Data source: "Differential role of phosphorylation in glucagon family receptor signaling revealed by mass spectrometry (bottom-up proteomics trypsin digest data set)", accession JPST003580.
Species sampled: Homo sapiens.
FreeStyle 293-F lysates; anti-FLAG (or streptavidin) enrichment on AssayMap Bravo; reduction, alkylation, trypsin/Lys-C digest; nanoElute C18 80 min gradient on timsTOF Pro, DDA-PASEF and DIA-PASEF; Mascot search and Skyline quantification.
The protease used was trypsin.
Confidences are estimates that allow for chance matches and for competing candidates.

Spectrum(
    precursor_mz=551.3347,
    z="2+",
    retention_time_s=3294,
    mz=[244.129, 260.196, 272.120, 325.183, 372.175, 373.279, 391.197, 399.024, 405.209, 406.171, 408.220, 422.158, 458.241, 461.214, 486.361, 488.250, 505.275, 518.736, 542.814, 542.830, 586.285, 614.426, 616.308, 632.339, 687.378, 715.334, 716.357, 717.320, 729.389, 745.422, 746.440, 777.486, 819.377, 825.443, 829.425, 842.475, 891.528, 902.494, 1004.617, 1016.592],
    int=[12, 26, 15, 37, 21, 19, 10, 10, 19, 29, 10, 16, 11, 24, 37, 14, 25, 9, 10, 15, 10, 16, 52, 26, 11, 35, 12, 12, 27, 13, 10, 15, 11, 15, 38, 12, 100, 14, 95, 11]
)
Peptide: PLNYQILLK (confidence 0.99)
Molecular formula: C53H88N12O13
Precursor error: -4.1 ppm
Matched intensity: 59%
Bond coverage: 7 of 8
Species: Homo sapiens
Neutral mass: 1100.655 Da
Stretches of unproven order: L8-K9
Annotated peaks:
260.196 y2
373.279 y3
486.361 y4
614.426 y5
777.486 y6
891.528 y7
1004.617 y8
325.183 b3
488.250 b4
616.308 b5
729.389 b6
842.475 b7
825.443 b7-17
542.830 precursor-17^2
391.197 internal-LNY
405.209 internal-YQI
406.171 internal-NYQ